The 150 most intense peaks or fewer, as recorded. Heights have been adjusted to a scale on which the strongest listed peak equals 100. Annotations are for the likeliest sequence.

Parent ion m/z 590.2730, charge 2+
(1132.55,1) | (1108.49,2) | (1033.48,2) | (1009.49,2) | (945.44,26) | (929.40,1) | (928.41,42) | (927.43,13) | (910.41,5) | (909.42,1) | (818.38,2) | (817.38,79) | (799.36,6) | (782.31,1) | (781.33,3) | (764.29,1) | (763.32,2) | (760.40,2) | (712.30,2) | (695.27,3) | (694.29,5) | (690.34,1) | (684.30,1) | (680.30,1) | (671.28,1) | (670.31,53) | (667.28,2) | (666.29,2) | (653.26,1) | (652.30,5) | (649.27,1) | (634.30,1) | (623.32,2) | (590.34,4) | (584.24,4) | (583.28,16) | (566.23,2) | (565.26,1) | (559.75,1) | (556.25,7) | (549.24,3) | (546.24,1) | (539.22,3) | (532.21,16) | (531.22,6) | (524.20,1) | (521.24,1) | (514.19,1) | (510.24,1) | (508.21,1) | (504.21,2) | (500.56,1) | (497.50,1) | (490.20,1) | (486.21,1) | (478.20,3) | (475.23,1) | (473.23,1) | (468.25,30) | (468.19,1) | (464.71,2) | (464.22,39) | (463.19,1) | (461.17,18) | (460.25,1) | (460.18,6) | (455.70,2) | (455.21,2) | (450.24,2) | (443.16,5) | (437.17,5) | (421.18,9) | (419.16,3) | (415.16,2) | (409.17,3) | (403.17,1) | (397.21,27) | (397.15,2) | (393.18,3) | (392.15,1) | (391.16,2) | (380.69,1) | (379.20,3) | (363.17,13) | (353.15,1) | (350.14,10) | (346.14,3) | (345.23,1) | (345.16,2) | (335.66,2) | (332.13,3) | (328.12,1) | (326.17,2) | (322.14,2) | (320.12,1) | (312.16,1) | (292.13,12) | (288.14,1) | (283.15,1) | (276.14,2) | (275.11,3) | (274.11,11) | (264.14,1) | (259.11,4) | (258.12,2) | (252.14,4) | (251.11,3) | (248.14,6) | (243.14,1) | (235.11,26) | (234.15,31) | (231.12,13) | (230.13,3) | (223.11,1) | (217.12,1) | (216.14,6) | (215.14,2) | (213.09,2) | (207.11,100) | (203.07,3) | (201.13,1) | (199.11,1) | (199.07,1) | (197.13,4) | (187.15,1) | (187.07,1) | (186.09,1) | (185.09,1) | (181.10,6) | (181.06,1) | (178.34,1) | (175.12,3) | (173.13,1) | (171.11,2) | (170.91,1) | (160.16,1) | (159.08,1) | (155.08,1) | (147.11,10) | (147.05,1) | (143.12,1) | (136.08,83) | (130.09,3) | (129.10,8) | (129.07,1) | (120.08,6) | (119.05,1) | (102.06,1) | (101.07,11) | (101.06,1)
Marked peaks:
mz,ion
147.11,y1 +K
234.15,y2 +S
397.21,y3 +Y
468.25,y4 +A
583.28,y5 +D
670.31,y6 +S
335.66,y6^2
817.38,y7 +F
945.44,y8 +Q
1108.49,y9 +Y
235.11,b2 +AY
363.17,b3 +Q
510.24,b4 +F
712.30,b6 +SD
129.10,y1-H2O
130.09,y1-NH3
216.14,y2-H2O
217.12,y2-NH3
379.20,y3-H2O
450.24,y4-H2O
652.30,y6-H2O
799.36,y7-H2O
927.43,y8-H2O
928.41,y8-NH3
464.22,y8-H2O^2
464.71,y8-NH3^2
546.24,y9-NH3^2
345.16,b3-H2O
346.14,b3-NH3
694.29,b6-H2O
695.27,b6-NH3
207.11,a2
684.30,a6
159.08,internal DA-CO
187.07,internal DA
203.07,internal SD
223.11,internal YS-CO
248.14,internal QF-CO
251.11,internal YS
264.14,internal YQ-CO
274.11,internal SDA
276.14,internal QF
292.13,internal YQ
322.14,internal AYS
332.13,internal FSD-H2O
350.14,internal FSD
421.18,internal FSDA
437.17,internal SDAY
478.20,internal QFSD
101.07,immonium Q
120.08,immonium F
136.08,immonium Y
275.11,internal SDA M+1
818.38,y7 M+1
Best match: AYQFSDAYSK
Certainty: 99%
Could also be: none found
Mods: none
Explained intensity: 77%
Cleavages seen: 9 of 9
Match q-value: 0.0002

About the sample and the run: Proteolysis was carried out with trypsin. The spectra come from Orbitrap Fusion Lumos, and fragmentation was by HCD.